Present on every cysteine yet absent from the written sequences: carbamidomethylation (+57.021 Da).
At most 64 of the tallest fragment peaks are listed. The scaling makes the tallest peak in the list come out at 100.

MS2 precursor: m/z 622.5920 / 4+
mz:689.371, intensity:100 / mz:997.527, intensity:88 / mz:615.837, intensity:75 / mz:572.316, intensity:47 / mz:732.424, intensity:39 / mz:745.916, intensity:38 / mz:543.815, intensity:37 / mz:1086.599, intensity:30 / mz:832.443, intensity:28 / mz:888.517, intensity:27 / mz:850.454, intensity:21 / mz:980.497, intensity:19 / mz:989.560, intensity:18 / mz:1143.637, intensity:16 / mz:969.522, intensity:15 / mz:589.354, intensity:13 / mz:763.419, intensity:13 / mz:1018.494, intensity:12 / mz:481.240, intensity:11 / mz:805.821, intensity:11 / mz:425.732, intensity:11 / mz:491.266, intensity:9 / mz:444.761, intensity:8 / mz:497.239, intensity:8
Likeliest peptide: NPNRPIASFIFSGPTGVGKSELAK
Estimated confidence: 90%
Modifications: none | Chemical formula: C112H179N31O33 | Theoretical neutral mass: 2486.3282 Da | Intensity explained: 87% | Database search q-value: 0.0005 | Neutral mass: 2486.339 Da
Interpreted peaks:
* 732.424 = y7
* 888.517 = y9
* 444.761 = y9 2+
* 989.560 = y10
* 543.815 = y11 2+
* 1143.637 = y12
* 572.316 = y12 2+
* 615.837 = y13 2+
* 689.371 = y14 2+
* 745.916 = y15 2+
* 763.419 = b7
* 850.454 = b8
* 425.732 = b8 2+
* 997.527 = b9
* 832.443 = b8-H2O
* 980.497 = b9-NH3
* 969.522 = a9

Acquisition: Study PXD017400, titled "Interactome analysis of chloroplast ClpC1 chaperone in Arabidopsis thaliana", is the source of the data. The biological material was derived from Arabidopsis thaliana. Recorded for this sample: material: rosette leaf, StrepTactin affinity eluate. Protein digestion was performed with trypsin. The instrument in this experiment was Q Exactive.